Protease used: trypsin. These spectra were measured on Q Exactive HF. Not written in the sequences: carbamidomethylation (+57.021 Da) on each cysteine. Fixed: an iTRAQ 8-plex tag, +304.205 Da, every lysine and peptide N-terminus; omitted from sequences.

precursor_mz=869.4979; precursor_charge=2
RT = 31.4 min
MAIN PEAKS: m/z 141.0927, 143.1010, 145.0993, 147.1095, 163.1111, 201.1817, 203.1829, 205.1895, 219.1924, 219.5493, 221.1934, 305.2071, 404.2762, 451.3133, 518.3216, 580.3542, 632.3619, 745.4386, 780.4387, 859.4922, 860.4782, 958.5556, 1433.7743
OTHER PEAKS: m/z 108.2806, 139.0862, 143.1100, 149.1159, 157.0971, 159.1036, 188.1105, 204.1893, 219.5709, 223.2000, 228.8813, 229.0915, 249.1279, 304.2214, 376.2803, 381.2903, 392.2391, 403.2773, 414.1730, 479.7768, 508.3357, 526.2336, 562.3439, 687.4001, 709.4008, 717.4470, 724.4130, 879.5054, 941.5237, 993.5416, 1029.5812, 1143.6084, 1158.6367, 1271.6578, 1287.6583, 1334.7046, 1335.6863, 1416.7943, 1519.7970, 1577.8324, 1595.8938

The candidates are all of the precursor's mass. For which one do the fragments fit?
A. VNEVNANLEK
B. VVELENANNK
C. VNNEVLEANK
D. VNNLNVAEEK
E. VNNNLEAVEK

Answer: D
Series b and y, matched ions: 7 for A, 4 for B, 6 for C, 15 for D and 9 for E.

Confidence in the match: 0.99
Fragment assignments:
m/z 376.28: a1
m/z 404.28: b1
m/z 451.31: y1
m/z 518.32: b2
m/z 562.34: y2-H2O
m/z 580.35: y2
m/z 632.36: b3
m/z 709.40: y3
m/z 717.45: a4
m/z 745.44: b4
m/z 780.44: y4
m/z 859.49: b5
m/z 860.48: precursor-H2O²⁺
m/z 879.51: y5
m/z 941.52: b6-NH3
m/z 958.56: b6
m/z 993.54: y6
m/z 1029.58: b7
m/z 1158.64: b8
m/z 1287.66: b9
m/z 1334.70: y9